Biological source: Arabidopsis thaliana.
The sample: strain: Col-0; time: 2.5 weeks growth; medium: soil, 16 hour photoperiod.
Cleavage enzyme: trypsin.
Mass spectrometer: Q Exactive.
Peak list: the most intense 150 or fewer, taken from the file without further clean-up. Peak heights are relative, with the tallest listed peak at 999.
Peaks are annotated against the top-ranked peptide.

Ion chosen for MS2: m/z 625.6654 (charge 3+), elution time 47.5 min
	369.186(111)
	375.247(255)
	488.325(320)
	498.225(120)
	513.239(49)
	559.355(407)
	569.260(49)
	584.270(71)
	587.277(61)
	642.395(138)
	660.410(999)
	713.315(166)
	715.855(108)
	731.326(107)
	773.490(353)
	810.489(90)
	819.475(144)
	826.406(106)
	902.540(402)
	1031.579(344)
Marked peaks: 488.325 is y4, 559.355 is y5, 660.410 is y6, 773.490 is y7, 902.540 is y8, 1031.579 is y9, 731.326 is b8, 642.395 is y6-H2O, 369.186 is b4-H2O, 498.225 is b5-H2O, 713.315 is b8-H2O, 826.406 is b9-H2O
Peptide call: ESVAESGALEEITALLSR
Confidence: very likely
Modifications: none
Elemental formula: C79H135N21O31
Calculated mass: 1873.9633 Da
Share of listed intensity explained: 81%
Bond coverage: 7 of 17